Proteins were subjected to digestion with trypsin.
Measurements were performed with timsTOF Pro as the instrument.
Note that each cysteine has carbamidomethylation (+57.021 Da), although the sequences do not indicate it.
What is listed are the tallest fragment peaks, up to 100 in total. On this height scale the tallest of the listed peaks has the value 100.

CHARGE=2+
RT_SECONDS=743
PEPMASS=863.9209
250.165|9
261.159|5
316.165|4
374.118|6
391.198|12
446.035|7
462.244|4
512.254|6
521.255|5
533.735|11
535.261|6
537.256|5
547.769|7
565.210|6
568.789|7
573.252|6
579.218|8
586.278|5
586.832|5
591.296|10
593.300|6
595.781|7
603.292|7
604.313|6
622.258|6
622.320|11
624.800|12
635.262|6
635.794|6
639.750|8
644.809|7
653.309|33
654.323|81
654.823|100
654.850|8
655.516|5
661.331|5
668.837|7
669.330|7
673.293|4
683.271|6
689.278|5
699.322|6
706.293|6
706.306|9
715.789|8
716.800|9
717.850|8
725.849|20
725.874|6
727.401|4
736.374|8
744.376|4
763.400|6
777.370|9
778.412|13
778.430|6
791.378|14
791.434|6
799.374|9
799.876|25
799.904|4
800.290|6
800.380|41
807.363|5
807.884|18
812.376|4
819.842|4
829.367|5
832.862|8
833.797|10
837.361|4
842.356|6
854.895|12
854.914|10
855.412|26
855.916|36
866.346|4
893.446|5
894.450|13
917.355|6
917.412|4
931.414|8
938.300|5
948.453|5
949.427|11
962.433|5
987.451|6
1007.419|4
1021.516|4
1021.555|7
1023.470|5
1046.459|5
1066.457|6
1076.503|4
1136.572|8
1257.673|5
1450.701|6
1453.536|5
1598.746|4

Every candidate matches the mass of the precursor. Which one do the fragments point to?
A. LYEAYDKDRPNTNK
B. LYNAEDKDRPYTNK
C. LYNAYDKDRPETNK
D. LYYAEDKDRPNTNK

Choice B, LYNAEDKDRPYTNK. b and y ions matched to peaks: 4 for A, 14 for B, 6 for C and 3 for D.

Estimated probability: 99%
Labelled peaks: 855.92 = p-NH3++ iso1, 855.41 = p-NH3++, 725.85 = y12++, 778.41 = y6, 391.20 = b3, 624.80 = y10-NH3++, 622.32 = y5, 949.43 = b8, 854.91 = p-H2O++, 706.31 = b6, 1136.57 = y9, 931.41 = b8-H2O, 568.79 = y9++, 668.84 = y11++, 1021.56 = y8, 604.31 = y5-H2O, 1450.70 = y12, 261.16 = y2, 689.28 = b6-NH3, 893.45 = y7, 462.24 = b4